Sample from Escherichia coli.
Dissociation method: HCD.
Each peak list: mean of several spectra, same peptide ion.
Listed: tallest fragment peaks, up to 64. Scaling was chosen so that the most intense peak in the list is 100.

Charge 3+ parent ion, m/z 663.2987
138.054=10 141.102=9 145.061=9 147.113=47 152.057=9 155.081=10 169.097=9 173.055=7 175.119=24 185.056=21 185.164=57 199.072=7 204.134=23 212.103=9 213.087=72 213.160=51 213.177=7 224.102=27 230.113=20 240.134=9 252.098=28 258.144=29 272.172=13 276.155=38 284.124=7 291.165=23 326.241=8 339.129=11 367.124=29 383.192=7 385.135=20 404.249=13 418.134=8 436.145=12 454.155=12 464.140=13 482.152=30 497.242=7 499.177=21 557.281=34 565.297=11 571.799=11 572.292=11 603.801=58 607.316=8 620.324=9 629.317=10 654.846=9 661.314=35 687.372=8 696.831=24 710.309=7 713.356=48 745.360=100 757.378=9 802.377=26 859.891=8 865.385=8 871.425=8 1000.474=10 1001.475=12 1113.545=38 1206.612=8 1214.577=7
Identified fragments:
  147.113 y1 +K
  276.155 y2 +E
  603.801 y10++
  661.314 y11++ +N(deam)
  696.831 y12++ +A
  745.360 y13++ +P
  802.377 y14++ +N
  859.891 y15++ +D
  173.055 b2 +DG
  385.135 b4 +PD
  499.177 b5 +N
  258.144 y2-H2O
  571.799 y10-CH4SO++
  629.317 y11-CH4SO++
  713.356 y13-CH4SO++
  252.098 b3-H2O
  367.124 b4-H2O
  482.152 b5-NH3
  145.061 a2
  141.102 int PA-CO
  155.081 int GP
  169.097 int PA
  212.103 int NP
  213.087 int PD
  284.124 int PAN(deam)
  572.292 y10-CH4SO++ 13C
Shortlist:
1. DGPDNPAN(deam)GPRPM(ox)YNVEK (98%)
Modifications: deamidation on N8 and oxidation on M13 | Molecular formula: C83H126N24O31S | Matched intensity: 55% | Bond coverage: 9 of 17